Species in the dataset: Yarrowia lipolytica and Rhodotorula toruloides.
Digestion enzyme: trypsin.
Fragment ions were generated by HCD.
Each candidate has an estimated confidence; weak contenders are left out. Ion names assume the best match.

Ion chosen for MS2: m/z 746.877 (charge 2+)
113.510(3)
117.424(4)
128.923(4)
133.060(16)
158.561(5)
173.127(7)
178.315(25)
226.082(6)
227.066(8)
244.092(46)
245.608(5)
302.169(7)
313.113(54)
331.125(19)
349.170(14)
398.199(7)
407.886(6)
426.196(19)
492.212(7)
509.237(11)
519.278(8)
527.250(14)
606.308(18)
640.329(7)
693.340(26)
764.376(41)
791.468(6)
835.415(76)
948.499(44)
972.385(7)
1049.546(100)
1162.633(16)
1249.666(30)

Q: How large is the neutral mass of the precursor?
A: Using (m/z − 1.00728) × 2, the mass is 1491.739 Da.

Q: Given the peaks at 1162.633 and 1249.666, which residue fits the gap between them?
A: A residue mass of 87.032, that of serine (S), matches the observed gap of 87.033.

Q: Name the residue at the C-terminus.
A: Lysine [K].

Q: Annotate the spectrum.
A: y3 +SDK 349.170; y5 +GL 519.278; y6 +S 606.308; y7 +S 693.340; y8 +A 764.376; y9 +A 835.415; y10 +I 948.499; y11 +T 1049.546; y12 +I 1162.633; y13 +S 1249.666; b2 +DQ 244.092; b3 +S 331.125; b2-H2O 226.082; b2-NH3 227.066; b3-H2O 313.113; b4-H2O 426.196; b5-H2O 527.250; b6-H2O 640.329; internal-SIT 302.169

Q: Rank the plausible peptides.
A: DQSITIAASSGLSDK
Est. probability: 0.99